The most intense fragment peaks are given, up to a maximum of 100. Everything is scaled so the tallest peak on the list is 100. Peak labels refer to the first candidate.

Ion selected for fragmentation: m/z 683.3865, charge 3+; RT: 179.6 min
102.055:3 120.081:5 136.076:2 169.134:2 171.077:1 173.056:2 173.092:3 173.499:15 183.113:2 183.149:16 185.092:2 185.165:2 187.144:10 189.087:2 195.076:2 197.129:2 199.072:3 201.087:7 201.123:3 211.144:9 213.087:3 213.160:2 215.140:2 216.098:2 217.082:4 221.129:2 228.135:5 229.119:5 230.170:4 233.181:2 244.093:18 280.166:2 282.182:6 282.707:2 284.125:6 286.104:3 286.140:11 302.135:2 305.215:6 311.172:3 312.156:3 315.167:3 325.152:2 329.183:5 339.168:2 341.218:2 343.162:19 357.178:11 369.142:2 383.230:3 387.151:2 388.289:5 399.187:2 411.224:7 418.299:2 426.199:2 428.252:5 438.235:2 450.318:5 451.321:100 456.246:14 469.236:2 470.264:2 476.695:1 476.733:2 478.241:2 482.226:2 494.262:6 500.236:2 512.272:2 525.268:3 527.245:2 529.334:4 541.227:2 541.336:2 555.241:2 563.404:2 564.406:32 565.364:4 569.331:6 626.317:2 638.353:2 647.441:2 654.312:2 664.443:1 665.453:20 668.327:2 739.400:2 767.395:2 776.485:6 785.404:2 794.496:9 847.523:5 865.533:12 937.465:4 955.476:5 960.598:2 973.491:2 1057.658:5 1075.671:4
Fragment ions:
451.321	y1 +K(tmtpro)
564.406	y2 +I
282.707	y2²⁺
665.453	y3 +T
794.496	y4 +E
865.533	y5 +A
1075.671	y7 +PI
229.119	b2 +ID
286.140	b3 +G
357.178	b4 +A
456.246	b5 +V
569.331	b6 +I
785.404	b8 +SE
973.491	b10 +ST
647.441	y3-H2O
776.485	y4-H2O
847.523	y5-H2O
1057.658	y7-H2O
529.334	y7-H2O²⁺
339.168	b4-H2O
438.235	b5-H2O
638.353	b7-H2O
767.395	b8-H2O
955.476	b10-H2O
201.123	a2
329.183	a4
428.252	a5
541.336	a6
171.077	internal ST-H2O
173.056	internal DG
173.092	internal AE-CO
183.149	internal PI-CO
185.165	internal VI-CO
187.144	internal TI-CO
189.087	internal ST
197.129	internal TI-H2O
199.072	internal SE-H2O
201.087	internal AE
211.144	internal PI
213.160	internal VI
215.140	internal TI
217.082	internal SE
228.135	internal GAV
244.093	internal DGA
282.182	internal PIA
284.125	internal AET-H2O
302.135	internal AET
341.218	internal GAVI
343.162	internal DGAV
383.230	internal TPIA
411.224	internal PIAE
512.272	internal PIAET
102.055	immonium E
305.215	tag ion
Potential peptides:
- IDGAVISESTPIAETIK(tmtpro): 99%
PTMs: a TMTpro tag on K17 | Precursor mass error: +0.2 ppm | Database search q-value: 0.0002

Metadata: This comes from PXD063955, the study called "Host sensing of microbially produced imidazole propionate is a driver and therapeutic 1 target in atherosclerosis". Species of origin: Mus musculus. Proteins were cut into peptides with trypsin. Spectra from Orbitrap Fusion, fragmentation method HCD.